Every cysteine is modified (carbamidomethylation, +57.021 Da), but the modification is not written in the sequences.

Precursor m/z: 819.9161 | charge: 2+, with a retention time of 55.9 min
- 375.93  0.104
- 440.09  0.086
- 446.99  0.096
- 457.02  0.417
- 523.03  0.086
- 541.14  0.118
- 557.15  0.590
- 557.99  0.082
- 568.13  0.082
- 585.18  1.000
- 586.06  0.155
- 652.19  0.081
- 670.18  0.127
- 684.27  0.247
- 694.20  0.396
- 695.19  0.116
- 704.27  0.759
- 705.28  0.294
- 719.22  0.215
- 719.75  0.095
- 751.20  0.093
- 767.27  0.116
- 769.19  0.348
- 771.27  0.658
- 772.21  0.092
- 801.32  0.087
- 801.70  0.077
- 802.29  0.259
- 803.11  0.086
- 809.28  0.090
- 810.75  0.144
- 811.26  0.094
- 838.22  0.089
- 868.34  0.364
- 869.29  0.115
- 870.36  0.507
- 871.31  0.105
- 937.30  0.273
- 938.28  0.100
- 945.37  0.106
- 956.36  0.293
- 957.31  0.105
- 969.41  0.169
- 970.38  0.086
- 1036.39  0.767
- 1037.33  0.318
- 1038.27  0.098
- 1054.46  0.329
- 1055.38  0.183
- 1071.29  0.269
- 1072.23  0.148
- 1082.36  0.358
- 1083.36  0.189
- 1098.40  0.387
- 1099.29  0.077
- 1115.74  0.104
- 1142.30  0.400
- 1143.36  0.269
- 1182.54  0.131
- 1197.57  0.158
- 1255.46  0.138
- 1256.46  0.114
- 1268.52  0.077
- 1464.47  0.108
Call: LAQALADFDHPGLDR (high)
Mods: none
Molecular formula: C72H111N21O23
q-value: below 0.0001
Residues whose order the peaks leave open: L1-A4, P11-D14
Peaks accounted for:
- 375.93  0.104 = n/a
- 440.09  0.086 = n/a
- 446.99  0.096 = n/a
- 457.02  0.417 = n/a
- 523.03  0.086 = n/a
- 541.14  0.118 = n/a
- 557.15  0.590 = y5
- 557.99  0.082 = y5+i
- 568.13  0.082 = b6
- 585.18  1.000 = n/a
- 586.06  0.155 = n/a
- 652.19  0.081 = n/a
- 670.18  0.127 = n/a
- 684.27  0.247 = n/a
- 694.20  0.396 = y6
- 695.19  0.116 = y6+i
- 704.27  0.759 = n/a
- 705.28  0.294 = n/a
- 719.22  0.215 = n/a
- 719.75  0.095 = n/a
- 751.20  0.093 = n/a
- 767.27  0.116 = n/a
- 769.19  0.348 = n/a
- 771.27  0.658 = n/a
- 772.21  0.092 = n/a
- 801.32  0.087 = n/a
- 801.70  0.077 = n/a
- 802.29  0.259 = a8
- 803.11  0.086 = n/a
- 809.28  0.090 = y7
- 810.75  0.144 = prec-H2O^2
- 811.26  0.094 = n/a
- 838.22  0.089 = n/a
- 868.34  0.364 = n/a
- 869.29  0.115 = n/a
- 870.36  0.507 = n/a
- 871.31  0.105 = n/a
- 937.30  0.273 = n/a
- 938.28  0.100 = n/a
- 945.37  0.106 = b9
- 956.36  0.293 = y8
- 957.31  0.105 = y8+i
- 969.41  0.169 = n/a
- 970.38  0.086 = n/a
- 1036.39  0.767 = n/a
- 1037.33  0.318 = n/a
- 1038.27  0.098 = n/a
- 1054.46  0.329 = n/a
- 1055.38  0.183 = n/a
- 1071.29  0.269 = y9
- 1072.23  0.148 = y9+i
- 1082.36  0.358 = b10
- 1083.36  0.189 = b10+i
- 1098.40  0.387 = n/a
- 1099.29  0.077 = n/a
- 1115.74  0.104 = n/a
- 1142.30  0.400 = y10
- 1143.36  0.269 = y10+i
- 1182.54  0.131 = n/a
- 1197.57  0.158 = n/a
- 1255.46  0.138 = y11
- 1256.46  0.114 = y11+i
- 1268.52  0.077 = n/a
- 1464.47  0.108 = b14

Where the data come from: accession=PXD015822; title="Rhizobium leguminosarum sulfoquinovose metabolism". Material from Rhizobium cf. leguminosarum was analysed. Experimental condition: material: whole cell lysate; treatment: sulfoquinovose. Proteins were digested with trypsin. The instrument in this experiment was LTQ Orbitrap Elite; ions were fragmented by CID. Fragment m/z values are accurate only to about 0.5.